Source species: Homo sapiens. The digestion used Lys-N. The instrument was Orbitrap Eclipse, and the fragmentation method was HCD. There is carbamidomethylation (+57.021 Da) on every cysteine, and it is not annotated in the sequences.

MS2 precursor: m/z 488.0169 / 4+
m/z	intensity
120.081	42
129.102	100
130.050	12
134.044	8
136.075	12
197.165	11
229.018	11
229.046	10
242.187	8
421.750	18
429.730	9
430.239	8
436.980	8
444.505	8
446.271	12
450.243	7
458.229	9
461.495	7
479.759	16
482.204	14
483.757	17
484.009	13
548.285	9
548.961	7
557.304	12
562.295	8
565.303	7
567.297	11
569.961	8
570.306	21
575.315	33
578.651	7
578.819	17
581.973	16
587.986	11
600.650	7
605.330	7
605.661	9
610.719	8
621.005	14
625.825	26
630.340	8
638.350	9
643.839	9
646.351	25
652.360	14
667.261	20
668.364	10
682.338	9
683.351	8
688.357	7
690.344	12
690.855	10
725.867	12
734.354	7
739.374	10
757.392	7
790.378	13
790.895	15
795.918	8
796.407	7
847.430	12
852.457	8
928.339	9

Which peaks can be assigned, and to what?
446.271 [y(4)]; 575.315 [y(5) +E]; 646.351 [y(6) +A]; 625.825 [y(11)++]; 690.344 [y(12)++ +E]; 725.867 [y(13)++ +A]; 790.378 [y(14)++ +E]; 569.961 [y(15)+++ +K]; 242.187 [b(2) +KL]; 578.819 [b(10)++]; 652.360 [b(11)++ +F]; 557.304 [y(5)-H2O]; 570.306 [b(10)-NH3++]; 643.839 [b(11)-NH3++]; 483.757 [prec-NH3++++]; 120.081 [imm. F]; 484.009 [prec-NH3++++ isotope]

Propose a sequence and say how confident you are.
KLKEAETRAEFAERTVA
Confidence in the match: very high

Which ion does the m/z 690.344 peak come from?
The ion at m/z 690.344 is y(12)++, corresponding to the last 12 residues (ETRAEFAERTVA), charge 2+.

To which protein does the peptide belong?
Tropomyosin alpha-4 chain (TPM4, P67936), residues 195 to 211.